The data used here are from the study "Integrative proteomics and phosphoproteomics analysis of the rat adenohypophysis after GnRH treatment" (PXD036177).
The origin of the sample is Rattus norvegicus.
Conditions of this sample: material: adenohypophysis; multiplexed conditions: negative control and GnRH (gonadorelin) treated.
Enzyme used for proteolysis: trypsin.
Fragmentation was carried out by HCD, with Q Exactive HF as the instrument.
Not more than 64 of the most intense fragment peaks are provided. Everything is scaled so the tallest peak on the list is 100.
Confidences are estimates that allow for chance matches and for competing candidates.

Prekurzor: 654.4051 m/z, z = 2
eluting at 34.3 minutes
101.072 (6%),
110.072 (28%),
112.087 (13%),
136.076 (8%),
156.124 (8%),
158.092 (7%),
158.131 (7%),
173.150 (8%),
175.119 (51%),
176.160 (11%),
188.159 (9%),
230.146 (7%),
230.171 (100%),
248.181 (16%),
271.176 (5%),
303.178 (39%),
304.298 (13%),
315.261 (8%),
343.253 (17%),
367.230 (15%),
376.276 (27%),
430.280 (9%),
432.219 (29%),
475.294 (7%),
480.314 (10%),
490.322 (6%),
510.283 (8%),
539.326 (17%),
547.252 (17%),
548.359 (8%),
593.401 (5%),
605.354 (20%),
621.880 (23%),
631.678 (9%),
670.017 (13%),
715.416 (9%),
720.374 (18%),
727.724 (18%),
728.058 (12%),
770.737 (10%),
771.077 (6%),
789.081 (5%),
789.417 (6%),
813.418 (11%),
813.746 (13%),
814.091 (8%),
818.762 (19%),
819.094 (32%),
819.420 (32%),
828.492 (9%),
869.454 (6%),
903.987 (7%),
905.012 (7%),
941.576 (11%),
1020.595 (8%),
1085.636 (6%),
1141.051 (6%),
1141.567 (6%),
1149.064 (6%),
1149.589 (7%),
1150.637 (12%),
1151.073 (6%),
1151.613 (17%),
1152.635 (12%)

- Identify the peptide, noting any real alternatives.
  [TMT6plex]-HLLGVEAALR [near certain]

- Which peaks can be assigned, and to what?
  175.119 (y1), 430.280 (y4), 715.416 (y7), 828.492 (y8), 941.576 (y9), 367.230 (b1), 480.314 (b2), 593.401 (b3), 475.294 (b7^2+), 1020.595 (b8), 158.092 (y1-17), 271.176 (y2-17), 110.072 (H immonium), 112.087 (R-17 immonium), 230.171 (intact tag)